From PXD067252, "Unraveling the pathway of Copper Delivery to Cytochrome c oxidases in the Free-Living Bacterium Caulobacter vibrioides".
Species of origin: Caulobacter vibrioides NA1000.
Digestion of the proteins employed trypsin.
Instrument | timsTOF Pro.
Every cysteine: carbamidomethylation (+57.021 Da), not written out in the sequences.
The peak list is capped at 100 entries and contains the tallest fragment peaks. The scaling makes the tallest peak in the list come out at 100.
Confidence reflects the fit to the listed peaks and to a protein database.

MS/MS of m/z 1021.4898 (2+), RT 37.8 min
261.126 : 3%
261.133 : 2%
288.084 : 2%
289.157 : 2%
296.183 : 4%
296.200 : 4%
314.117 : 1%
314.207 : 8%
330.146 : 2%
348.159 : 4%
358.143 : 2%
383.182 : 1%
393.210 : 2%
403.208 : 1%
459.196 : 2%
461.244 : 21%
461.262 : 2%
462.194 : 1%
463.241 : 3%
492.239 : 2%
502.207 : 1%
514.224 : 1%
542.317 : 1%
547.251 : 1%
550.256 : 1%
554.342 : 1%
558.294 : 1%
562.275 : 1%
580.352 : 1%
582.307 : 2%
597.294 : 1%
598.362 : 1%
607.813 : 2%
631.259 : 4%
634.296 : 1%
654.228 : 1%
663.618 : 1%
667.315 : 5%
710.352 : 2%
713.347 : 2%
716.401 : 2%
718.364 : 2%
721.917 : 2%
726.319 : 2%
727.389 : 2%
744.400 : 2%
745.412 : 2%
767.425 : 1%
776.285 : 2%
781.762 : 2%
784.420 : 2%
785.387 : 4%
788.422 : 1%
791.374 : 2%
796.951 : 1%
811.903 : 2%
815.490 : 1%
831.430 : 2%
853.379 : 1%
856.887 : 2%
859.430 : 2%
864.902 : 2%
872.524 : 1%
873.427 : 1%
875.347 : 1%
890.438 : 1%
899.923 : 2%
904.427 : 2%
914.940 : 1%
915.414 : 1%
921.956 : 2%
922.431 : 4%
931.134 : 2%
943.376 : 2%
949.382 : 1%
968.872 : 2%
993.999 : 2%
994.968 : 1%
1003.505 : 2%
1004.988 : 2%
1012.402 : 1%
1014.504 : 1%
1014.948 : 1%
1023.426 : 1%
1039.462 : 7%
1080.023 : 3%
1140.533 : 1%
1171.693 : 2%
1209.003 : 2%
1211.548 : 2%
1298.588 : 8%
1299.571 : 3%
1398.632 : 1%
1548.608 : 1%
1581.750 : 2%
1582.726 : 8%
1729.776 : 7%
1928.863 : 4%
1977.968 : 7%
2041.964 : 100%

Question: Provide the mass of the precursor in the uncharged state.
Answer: Neutral mass: 2040.965 Da; formula: (m/z − 1.00728) × 2.

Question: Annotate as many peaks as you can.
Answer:
289.157 → y2
667.315 → y5
853.379 → y7
1039.462 → y8
1211.548 → y10
1298.588 → y11
1581.750 → y14
791.374 → y14 2+
864.902 → y15 2+
1928.863 → y17
314.207 → b3
461.244 → b4
558.294 → b5
744.400 → b7
831.430 → b8
1003.505 → b10
562.275 → y4-H2O
296.200 → b3-H2O
716.401 → a7
2041.964 → parent
348.159 → int(SLM(ox))

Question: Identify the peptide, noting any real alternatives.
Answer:
#1 LSLM(ox)PSVSATWADSQYNR (99%)

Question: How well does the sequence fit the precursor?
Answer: Using the theoretical m/z of 1021.4860, one obtains an error of +3.7 ppm.